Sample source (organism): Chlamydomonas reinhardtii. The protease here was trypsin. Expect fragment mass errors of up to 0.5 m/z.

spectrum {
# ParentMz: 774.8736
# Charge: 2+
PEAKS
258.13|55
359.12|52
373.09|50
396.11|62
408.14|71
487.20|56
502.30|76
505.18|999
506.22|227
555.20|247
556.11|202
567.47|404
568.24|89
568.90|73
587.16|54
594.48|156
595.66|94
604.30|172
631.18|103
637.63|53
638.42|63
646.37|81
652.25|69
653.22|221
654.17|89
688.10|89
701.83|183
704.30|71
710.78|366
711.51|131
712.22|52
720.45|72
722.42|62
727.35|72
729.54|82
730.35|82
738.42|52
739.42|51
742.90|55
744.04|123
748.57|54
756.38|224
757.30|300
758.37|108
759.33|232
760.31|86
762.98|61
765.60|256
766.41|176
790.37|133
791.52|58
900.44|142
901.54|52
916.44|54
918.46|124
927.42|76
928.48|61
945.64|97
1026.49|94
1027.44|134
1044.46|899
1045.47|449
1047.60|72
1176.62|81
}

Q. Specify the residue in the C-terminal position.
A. K = lysine.

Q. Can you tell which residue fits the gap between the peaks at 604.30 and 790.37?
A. Measured gap 186.07 versus residue mass 186.08: a match to tryptophan (W).

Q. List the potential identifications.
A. KEDEEKWVPC(cam)TK
Confidence: 99%
Alternative assignments: none

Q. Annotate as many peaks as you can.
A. 258.13 [b2] | 373.09 [b3] | 408.14 [y3] | 487.20 [y4-H2O] | 502.30 [b4] | 505.18 [y4] | 506.22 [y4 M+1] | 604.30 [y5] | 631.18 [b5] | 646.37 [y10++] | 701.83 [b11++ or y11-H2O++] | 710.78 [y11++] | 759.33 [b6] | 760.31 [b6 M+1] | 790.37 [y6] | 791.52 [y6 M+1] | 900.44 [y7-H2O] | 918.46 [y7] | 927.42 [b7-H2O] | 1026.49 [b8-H2O] | 1027.44 [b8-NH3] | 1044.46 [b8] | 1045.47 [b8 M+1] | 1047.60 [y8] | 1176.62 [y9]

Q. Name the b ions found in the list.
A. b2, b3, b4, b5, b6 and b8.

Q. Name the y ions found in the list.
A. y3, y4, y5, y6, y7, y8, y9, y10 and y11.

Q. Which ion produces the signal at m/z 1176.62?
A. The signal at m/z 1176.62 is annotated y9: the last 9 residues (EEKWVPCTK), charge 1+.